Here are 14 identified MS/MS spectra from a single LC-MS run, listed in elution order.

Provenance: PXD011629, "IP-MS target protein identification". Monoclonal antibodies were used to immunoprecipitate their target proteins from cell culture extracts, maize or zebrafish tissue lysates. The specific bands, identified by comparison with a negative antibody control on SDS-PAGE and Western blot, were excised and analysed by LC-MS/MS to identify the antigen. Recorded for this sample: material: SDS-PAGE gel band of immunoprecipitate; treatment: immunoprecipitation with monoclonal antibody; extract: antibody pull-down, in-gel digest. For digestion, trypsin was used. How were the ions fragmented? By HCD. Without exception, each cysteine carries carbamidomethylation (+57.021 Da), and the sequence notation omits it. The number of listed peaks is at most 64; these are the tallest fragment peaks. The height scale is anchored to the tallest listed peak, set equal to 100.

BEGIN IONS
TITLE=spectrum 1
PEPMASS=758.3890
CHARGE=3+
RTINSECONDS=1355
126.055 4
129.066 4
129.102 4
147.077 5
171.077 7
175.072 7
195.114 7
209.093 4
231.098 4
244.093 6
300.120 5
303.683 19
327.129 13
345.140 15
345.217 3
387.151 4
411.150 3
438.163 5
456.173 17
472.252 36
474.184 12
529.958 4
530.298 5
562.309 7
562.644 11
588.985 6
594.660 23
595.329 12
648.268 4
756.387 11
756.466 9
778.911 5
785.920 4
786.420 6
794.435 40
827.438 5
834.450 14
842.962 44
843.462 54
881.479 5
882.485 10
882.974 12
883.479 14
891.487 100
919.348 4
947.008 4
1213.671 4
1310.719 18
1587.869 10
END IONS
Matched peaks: {"472.252": "y4+", "881.479": "y8+", "1587.869": "y14+", "794.435": "y14++", "842.962": "y15++ +P", "891.487": "y16++ +P", "175.072": "b2+ +SS", "129.102": "y1-H2O+", "785.920": "y14-NH3++", "834.450": "y15-NH3++", "882.485": "y16-H2O++", "882.974": "y16-NH3++", "947.008": "y17-H2O++", "244.093": "b3-H2O+", "345.140": "b4-H2O+", "474.184": "b5-H2O+", "147.077": "a2+", "195.114": "PP internal", "231.098": "TE internal", "786.420": "y14-NH3++ isotope", "843.462": "y15++ isotope", "883.479": "y16-NH3++ isotope"}
Assignment: SSSTEPPPPVRQEPSPKPNNK (fairly high)
Source protein: Cleavage and polyadenylation specificity factor subunit 7 (CPSF7, Q8N684)
Species: Homo sapiens

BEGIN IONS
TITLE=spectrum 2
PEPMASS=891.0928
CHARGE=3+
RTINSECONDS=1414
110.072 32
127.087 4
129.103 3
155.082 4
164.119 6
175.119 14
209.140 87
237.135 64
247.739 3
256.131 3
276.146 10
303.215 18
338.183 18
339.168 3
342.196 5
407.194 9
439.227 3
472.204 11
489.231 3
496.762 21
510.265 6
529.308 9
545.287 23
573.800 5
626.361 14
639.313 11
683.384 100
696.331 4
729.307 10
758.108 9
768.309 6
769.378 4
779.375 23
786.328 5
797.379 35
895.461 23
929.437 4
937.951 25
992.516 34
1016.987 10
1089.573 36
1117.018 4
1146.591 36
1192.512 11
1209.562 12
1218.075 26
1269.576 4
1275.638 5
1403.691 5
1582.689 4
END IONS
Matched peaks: {"175.119": "y1+ +R", "303.215": "y2+ +K", "529.308": "y4+ +PE", "626.361": "y5+ +P", "683.384": "y6+ +G", "342.196": "y6++", "895.461": "y8+ +PD", "992.516": "y9+ +P", "496.762": "y9++", "1089.573": "y10+ +P", "545.287": "y10++", "1146.591": "y11+ +G", "573.800": "y11++", "1275.638": "y12+ +E", "1403.691": "y13+ +Q", "937.951": "y18++", "1016.987": "y20++ +GT", "1117.018": "y22++ +AE", "1218.075": "y24++ +TT", "237.135": "b2+ +HV", "338.183": "b3+ +T", "439.227": "b4+ +T", "510.265": "b5+ +A", "639.313": "b6+ +E", "696.331": "b7+ +G", "797.379": "b8+ +T", "1582.689": "b16+", "929.437": "y18-NH3++", "1209.562": "y24-NH3++", "779.375": "b8-H2O+", "209.140": "a2+", "127.087": "PG-CO internal", "155.082": "PG internal", "256.131": "GTP internal", "407.194": "PPPD internal", "472.204": "PGTTD internal", "110.072": "imm H"}
Assignment: HVTTAEGTPGTTDQEGPPPDGPPEKR (high)
Source protein: AT-rich interactive domain-containing protein 1A (ARID1A, O14497)
Species: Homo sapiens

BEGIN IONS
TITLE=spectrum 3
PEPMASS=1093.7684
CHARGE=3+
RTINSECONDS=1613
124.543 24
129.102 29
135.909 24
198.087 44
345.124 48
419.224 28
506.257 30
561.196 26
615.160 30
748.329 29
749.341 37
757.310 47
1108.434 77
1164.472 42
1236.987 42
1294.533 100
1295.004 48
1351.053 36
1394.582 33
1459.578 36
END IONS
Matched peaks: {"419.224": "y4+", "506.257": "y5+ +S", "749.341": "y7+ +EN", "1108.434": "y10+ +DED", "1394.582": "y13+ +TGK", "748.329": "y14++ +T", "1236.987": "y22++", "1351.053": "y24++ +LD", "129.102": "y1-H2O+", "198.087": "b3-H2O+", "345.124": "b4-H2O+", "561.196": "b6-H2O+"}
Assignment: GGTM[Oxidation]TDLDEQEDESMETTGKDEDENSTGNK (fairly high)
Source protein: SWI/SNF complex subunit SMARCC2 (SMARCC2, Q8TAQ2)
Species: Homo sapiens

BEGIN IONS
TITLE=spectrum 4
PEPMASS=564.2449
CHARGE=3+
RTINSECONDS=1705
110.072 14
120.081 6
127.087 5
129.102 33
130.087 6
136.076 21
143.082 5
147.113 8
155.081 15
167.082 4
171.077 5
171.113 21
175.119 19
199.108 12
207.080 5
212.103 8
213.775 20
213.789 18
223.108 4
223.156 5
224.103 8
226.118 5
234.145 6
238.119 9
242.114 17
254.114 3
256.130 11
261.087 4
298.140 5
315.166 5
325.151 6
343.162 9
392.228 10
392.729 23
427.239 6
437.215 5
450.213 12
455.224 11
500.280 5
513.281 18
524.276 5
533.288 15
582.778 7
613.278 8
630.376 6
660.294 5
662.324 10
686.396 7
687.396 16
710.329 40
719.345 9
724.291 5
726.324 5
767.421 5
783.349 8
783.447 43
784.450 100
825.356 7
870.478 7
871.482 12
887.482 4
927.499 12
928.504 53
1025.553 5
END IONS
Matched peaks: {"175.119": "y1+ +R", "450.213": "y4+ +GSM", "613.278": "y5+ +Y", "710.329": "y6+ +P", "825.356": "y7+ +D", "582.778": "y10++ +PNK", "298.140": "y5-H2O++", "171.077": "b2-CH4SO+", "207.080": "a2+", "136.076": "imm Y"}
Assignment: M[Oxidation]SYEPNKDPYGSMR (fairly high)
Source protein: AT-rich interactive domain-containing protein 1A (ARID1A, O14497)
Species: Homo sapiens

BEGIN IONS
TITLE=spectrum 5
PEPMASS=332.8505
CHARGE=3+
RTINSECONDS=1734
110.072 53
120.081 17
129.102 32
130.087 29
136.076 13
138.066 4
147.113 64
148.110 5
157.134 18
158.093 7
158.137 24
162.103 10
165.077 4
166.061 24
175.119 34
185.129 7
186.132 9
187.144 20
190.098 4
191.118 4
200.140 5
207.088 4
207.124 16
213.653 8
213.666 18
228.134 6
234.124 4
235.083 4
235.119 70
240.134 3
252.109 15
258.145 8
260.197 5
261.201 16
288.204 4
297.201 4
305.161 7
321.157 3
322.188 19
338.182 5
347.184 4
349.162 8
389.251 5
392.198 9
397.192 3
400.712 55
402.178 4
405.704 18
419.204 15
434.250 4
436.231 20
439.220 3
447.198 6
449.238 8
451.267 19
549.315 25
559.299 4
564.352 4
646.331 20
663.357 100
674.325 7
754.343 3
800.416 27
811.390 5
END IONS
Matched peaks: {"175.119": "y1+ +R", "322.188": "y2+ +F", "436.231": "y3+ +N", "549.315": "y4+ +I", "663.357": "y5+ +N", "800.416": "y6+ +H", "400.712": "y6++", "449.238": "y7++ +P", "338.182": "b6++", "158.093": "y1-NH3+", "305.161": "y2-NH3+", "419.204": "y3-NH3+", "646.331": "y5-NH3+", "392.198": "y6-NH3++", "200.140": "NI-CO internal", "207.124": "PH-CO internal", "228.134": "NI internal", "235.119": "PH internal", "252.109": "HN internal", "349.162": "PHN internal", "110.072": "imm H", "120.081": "imm F"}
Assignment: VPHNINFR (high)
Source protein: Cleavage and polyadenylation specificity factor subunit 1 (CPSF1, Q10570)
Species: Homo sapiens

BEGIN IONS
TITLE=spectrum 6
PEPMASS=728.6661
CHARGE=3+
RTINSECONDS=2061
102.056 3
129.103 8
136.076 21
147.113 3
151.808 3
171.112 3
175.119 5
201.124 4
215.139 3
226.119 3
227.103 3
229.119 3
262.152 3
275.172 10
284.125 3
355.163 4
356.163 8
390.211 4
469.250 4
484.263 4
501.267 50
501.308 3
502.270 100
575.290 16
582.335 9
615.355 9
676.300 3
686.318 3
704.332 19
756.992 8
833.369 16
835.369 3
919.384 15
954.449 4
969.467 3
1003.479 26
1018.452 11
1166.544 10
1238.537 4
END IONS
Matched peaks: {"175.119": "y1+ +R", "262.152": "y2+ +S", "390.211": "y3+ +Q", "575.290": "y5+ +NA", "704.332": "y6+ +E", "833.369": "y7+ +E", "1003.479": "y9+ +GL", "1166.544": "y10+ +Y", "676.300": "b6+", "919.384": "b8+ +EN", "1018.452": "b9+ +V", "1238.537": "b11+ +YG", "686.318": "y6-H2O+", "102.056": "imm E", "136.076": "imm Y"}
Assignment: KMATDEENVYGLEENAQSR (high)
Source protein: GTPase IMAP family member 1 (GIMAP1, Q8WWP7)
Species: Homo sapiens

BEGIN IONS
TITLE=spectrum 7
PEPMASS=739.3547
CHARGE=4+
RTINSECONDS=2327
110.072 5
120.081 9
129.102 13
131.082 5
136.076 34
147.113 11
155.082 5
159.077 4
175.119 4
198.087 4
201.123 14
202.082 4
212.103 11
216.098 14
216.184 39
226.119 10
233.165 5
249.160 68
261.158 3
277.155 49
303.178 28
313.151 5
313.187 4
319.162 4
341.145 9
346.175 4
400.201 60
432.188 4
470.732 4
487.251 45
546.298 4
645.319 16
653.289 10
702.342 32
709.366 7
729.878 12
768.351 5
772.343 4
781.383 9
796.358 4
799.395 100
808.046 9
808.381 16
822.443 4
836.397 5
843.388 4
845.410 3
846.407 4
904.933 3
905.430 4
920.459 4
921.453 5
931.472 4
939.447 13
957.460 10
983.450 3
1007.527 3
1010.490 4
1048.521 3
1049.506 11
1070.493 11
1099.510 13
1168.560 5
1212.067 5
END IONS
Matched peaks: {"147.113": "y1+ +K", "319.162": "y3+ +GD", "487.251": "y5+ +PA", "645.319": "y7+ +GT", "702.342": "y8+ +G", "799.395": "y9+ +P", "400.201": "y9++", "957.460": "y11+ +GT", "277.155": "b2+ +IY", "129.102": "y1-H2O+", "781.383": "y9-H2O+", "939.447": "y11-H2O+", "1010.490": "y12-H2O+", "1168.560": "y14-H2O+", "249.160": "a2+", "131.082": "SA-CO internal", "155.082": "PG internal", "159.077": "SA internal", "198.087": "NT-H2O internal", "201.123": "IS internal", "202.082": "SN internal", "212.103": "PGG internal", "216.098": "NT internal", "226.119": "PAG internal", "313.151": "GTPG internal", "313.187": "PSK internal", "341.145": "PAGD internal", "120.081": "imm F", "136.076": "imm Y"}
Assignment: IYISNTFSPSKAEGDSAGTAGTPGGTPAGDK (fairly high)
Source protein: SWI/SNF-related matrix-associated actin-dependent regulator of chromatin subfamily D member 2 (SMARCD2, Q92925)
Species: Homo sapiens

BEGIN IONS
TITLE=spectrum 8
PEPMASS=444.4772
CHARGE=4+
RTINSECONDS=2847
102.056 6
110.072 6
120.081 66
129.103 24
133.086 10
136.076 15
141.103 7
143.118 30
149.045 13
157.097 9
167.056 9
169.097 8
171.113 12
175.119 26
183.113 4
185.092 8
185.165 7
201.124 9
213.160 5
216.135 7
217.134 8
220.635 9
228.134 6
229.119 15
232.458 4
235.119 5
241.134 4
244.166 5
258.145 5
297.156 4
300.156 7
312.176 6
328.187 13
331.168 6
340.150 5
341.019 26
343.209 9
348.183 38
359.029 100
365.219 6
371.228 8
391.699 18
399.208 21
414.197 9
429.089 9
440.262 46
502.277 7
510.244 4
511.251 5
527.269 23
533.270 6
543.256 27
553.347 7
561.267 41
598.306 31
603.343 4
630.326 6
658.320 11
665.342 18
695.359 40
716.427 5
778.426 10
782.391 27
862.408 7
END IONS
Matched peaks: {"175.119": "y1+ +R", "312.176": "y2+ +H", "399.208": "y3+ +S", "527.269": "y4+ +Q", "598.306": "y5+ +A", "695.359": "y6+ +P", "348.183": "y6++", "232.458": "y6+++", "782.391": "y7+ +S", "391.699": "y7++", "510.244": "y4-NH3+", "414.197": "b4-H2O+", "561.267": "b5-H2O+", "658.320": "b6-H2O+", "862.408": "b8-H2O+", "102.056": "a1+", "141.103": "PA-CO internal", "143.118": "GI-CO internal", "157.097": "SP-CO internal", "169.097": "PA internal", "171.113": "GI internal", "183.113": "IS-H2O internal", "185.092": "SP internal", "201.124": "IS internal", "216.135": "SK internal", "258.145": "GIS internal", "297.156": "PAQ internal", "110.072": "imm H", "120.081": "imm F"}
Assignment: ESSKFPFGISPAQSHR (fairly high)
Source protein: AT-rich interactive domain-containing protein 1A (ARID1A, O14497)
Species: Homo sapiens

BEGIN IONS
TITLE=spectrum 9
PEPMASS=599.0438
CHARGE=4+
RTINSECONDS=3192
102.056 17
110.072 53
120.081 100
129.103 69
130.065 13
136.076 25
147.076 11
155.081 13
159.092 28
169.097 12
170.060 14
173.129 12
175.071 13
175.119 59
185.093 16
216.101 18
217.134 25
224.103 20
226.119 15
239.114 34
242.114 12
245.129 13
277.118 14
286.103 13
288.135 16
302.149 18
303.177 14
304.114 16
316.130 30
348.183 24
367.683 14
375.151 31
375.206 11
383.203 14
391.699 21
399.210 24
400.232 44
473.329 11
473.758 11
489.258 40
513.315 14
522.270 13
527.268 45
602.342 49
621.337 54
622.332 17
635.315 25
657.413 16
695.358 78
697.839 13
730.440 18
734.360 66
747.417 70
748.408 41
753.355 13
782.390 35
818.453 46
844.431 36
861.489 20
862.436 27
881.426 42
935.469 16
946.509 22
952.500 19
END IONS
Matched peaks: {"175.119": "y1+ +R", "303.177": "y2+ +Q", "489.258": "y3+ +W", "245.129": "y3++", "602.342": "y4+ +L", "730.440": "y5+ +K", "946.509": "y7+ +SE", "473.758": "y7++", "697.839": "y11++", "239.114": "b2+ +HT", "753.355": "y12-NH3++", "102.056": "imm E", "110.072": "imm H", "120.081": "imm F", "159.092": "imm W"}
Assignment: HTVKFEEQGDFESEKLWQR (fairly high)
Source protein: Oxysterol-binding protein-related protein 8 (OSBPL8, Q9BZF1)
Species: Homo sapiens
Another precursor seems to contribute: SSEAIKESSKFPFGISPAQSHR (4+, m/z 598.31): b2+ 175.071, b3+ 304.114, b4+ 375.151, y3+ 399.210, y4+ 527.268, y6+ 695.358, y7+ 782.390, y9+ 952.500

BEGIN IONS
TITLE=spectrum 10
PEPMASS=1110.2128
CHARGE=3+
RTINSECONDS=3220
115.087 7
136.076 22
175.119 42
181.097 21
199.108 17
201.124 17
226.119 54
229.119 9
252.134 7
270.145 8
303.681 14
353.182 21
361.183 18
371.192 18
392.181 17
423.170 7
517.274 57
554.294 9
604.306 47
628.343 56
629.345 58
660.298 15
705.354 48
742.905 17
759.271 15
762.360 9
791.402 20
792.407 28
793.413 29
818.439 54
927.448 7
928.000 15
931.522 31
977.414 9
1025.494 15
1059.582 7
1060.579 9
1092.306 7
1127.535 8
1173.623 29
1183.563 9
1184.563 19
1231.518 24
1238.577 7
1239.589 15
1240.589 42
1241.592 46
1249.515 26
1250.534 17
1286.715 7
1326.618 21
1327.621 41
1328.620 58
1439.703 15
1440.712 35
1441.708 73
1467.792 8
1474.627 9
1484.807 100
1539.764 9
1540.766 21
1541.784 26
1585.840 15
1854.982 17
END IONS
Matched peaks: {"175.119": "y1+ +R", "517.274": "y5+", "604.306": "y6+ +S", "705.354": "y7+ +T", "353.182": "y7++", "818.439": "y8+ +L", "931.522": "y9+ +L", "1059.582": "y10+ +Q", "1173.623": "y11+ +N", "1286.715": "y12+ +L", "1484.807": "y14+ +PT", "742.905": "y14++", "1585.840": "y15+ +T", "1854.982": "y18+ +PTA", "928.000": "y18++", "423.170": "b4+", "977.414": "b12+", "1249.515": "b16+", "1474.627": "b18+ +PQ", "1467.792": "y14-NH3+", "1231.518": "b16-H2O+", "252.134": "PTA-H2O internal", "270.145": "PTA internal", "371.192": "PTAT internal", "554.294": "PTLNQ internal", "1060.579": "y10+ isotope"}
Assignment: FGAM[Oxidation]GGGGPSAAGGGTPQPTATPTLNQLLTSPSSAR (fairly high)
Source protein: AT-rich interactive domain-containing protein 1A (ARID1A, O14497)
Species: Homo sapiens

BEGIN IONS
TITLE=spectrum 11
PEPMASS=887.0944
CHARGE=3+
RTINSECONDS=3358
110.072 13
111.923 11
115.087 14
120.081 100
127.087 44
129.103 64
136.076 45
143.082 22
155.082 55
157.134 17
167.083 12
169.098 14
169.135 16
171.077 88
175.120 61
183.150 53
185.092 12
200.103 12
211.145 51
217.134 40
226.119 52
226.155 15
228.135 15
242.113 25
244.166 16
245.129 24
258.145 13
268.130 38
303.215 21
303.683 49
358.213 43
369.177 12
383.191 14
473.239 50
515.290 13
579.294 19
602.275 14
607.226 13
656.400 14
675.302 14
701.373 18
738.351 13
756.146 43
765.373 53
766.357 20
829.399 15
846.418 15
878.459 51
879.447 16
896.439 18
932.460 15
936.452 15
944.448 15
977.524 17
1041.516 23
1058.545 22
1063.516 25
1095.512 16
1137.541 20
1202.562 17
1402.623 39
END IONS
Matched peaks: {"175.120": "y1+ +R", "303.215": "y2+ +K", "579.294": "y4+ +M[Oxidation]E", "765.373": "y5+ +W", "383.191": "y5++", "878.459": "y6+ +I", "1041.516": "y7+ +Y", "1402.623": "y10+ +SNC", "211.145": "b2+ +LP", "358.213": "b3+ +F", "1058.545": "b10+", "701.373": "y5-CH4SO+", "977.524": "y7-CH4SO+", "183.150": "a2+", "228.135": "GVA internal", "258.145": "TGV internal", "473.239": "PFLD internal", "120.081": "imm F", "136.076": "imm Y"}
Assignment: LPFLDSQTGVAQSNCYIWM[Oxidation]EKR (fairly high)
Source protein: Zinc finger protein ubi-d4 (DPF2, Q92785)
Species: Homo sapiens

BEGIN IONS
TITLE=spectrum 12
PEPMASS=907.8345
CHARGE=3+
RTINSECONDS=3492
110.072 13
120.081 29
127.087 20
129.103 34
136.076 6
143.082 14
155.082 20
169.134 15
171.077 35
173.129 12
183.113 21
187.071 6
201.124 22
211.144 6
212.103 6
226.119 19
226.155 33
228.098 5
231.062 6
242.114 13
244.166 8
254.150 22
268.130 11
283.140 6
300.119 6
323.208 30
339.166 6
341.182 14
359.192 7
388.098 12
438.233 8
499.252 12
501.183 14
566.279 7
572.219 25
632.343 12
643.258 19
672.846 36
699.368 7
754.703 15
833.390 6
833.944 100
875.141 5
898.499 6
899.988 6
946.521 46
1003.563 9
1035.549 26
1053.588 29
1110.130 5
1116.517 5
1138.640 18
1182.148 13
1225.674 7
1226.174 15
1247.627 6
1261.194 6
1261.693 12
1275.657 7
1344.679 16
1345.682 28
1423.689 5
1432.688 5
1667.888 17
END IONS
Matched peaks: {"566.279": "y4+", "1035.549": "y8+", "1247.627": "y10+ +PD", "1344.679": "y11+ +P", "672.846": "y11++", "833.944": "y14++ +PPK", "946.521": "y16++ +PK", "1053.588": "y18++ +TI", "1110.130": "y19++ +I", "1138.640": "y20++ +G", "1182.148": "y21++ +S", "1225.674": "y22++ +S", "1261.194": "y23++ +A", "201.124": "b2+ +VT", "359.192": "b4+ +AS", "183.113": "b2-H2O+", "254.150": "b3-H2O+", "341.182": "b4-H2O+", "699.368": "b8-H2O+", "173.129": "a2+", "244.166": "a3+", "211.144": "IP internal", "226.155": "PK internal", "323.208": "PKP internal", "438.233": "KPPD internal", "632.343": "PPKPPD internal", "136.076": "imm Y", "1226.174": "y22++ isotope", "1261.693": "y23++ isotope"}
Assignment: VTASSGITIPKPPKPPDKPLMPYMR (high)
Source protein: SWI/SNF-related matrix-associated actin-dependent regulator of chromatin subfamily E member 1 (SMARCE1, Q969G3)
Species: Homo sapiens

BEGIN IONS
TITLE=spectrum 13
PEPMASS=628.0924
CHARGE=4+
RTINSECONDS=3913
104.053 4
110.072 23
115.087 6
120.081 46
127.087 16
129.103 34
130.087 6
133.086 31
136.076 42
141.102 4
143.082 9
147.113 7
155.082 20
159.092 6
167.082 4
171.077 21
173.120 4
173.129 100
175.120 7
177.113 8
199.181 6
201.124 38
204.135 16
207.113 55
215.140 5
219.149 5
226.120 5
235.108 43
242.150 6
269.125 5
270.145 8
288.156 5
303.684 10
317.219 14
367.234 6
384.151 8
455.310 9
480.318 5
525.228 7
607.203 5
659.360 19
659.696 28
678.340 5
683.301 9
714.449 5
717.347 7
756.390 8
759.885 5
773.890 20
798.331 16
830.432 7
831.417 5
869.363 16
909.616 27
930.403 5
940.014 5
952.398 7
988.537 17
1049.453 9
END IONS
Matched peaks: {"147.113": "y1+ +K", "204.135": "y2+ +G", "317.219": "y3+ +L", "909.616": "y9+", "455.310": "y9++", "940.014": "y18++", "988.537": "y19++ +P", "659.360": "y19+++", "201.124": "b2+ +SL", "288.156": "b3+ +S", "129.103": "y1-H2O+", "130.087": "y1-NH3+", "270.145": "b3-H2O+", "173.129": "a2+", "269.125": "PGN internal", "367.234": "PGLV internal", "384.151": "PGND internal", "480.318": "PGLVL internal", "104.053": "imm M", "110.072": "imm H", "120.081": "imm F", "659.696": "y19+++ isotope"}
Assignment: SLSFVPGNDAEMSKHPGLVLILGK (fairly high)
Source protein: AT-rich interactive domain-containing protein 1B (ARID1B, Q8NFD5)
Species: Homo sapiens

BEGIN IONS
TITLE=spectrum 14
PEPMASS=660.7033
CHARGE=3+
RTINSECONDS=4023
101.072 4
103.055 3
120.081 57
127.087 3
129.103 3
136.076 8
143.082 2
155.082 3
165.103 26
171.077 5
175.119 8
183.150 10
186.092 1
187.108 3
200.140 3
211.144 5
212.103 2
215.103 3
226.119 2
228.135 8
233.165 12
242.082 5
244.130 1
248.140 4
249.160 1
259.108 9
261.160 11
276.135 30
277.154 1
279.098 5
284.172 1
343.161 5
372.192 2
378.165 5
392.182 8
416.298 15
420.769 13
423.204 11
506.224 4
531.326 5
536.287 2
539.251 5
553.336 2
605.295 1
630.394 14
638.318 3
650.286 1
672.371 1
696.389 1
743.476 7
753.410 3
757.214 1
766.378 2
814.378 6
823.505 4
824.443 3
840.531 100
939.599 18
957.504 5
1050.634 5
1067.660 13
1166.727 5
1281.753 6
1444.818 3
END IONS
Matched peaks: {"175.119": "y1+ +R", "416.298": "y3+ +KI", "531.326": "y4+ +D", "630.394": "y5+ +V", "743.476": "y6+ +I", "840.531": "y7+ +P", "420.769": "y7++", "939.599": "y8+ +V", "1067.660": "y9+ +Q", "1166.727": "y10+ +V", "1281.753": "y11+ +D", "1444.818": "y12+ +Y", "276.135": "b2+ +FQ", "423.204": "b3+ +F", "536.287": "b4+ +L", "814.378": "b6+ +YD", "200.140": "y3-NH3++", "823.505": "y7-NH3+", "1050.634": "y9-NH3+", "259.108": "b2-NH3+", "248.140": "a2+", "183.150": "PI-CO internal", "187.108": "DV-CO internal", "211.144": "PI internal", "215.103": "DV internal", "228.135": "VQ internal", "233.165": "FL-CO internal", "244.130": "DK internal", "249.160": "LY-CO internal", "261.160": "FL internal", "277.154": "LY internal", "279.098": "YD internal", "343.161": "DVQ internal", "378.165": "YDV internal", "392.182": "LYD internal", "506.224": "YDVQ internal", "539.251": "FLYD internal", "553.336": "PIVDK internal", "101.072": "imm Q", "120.081": "imm F", "136.076": "imm Y"}
Assignment: FQFLYDVQVPIVDKIR (high)
Source protein: Monofunctional C1-tetrahydrofolate synthase, mitochondrial (MTHFD1L, Q6UB35)
Species: Homo sapiens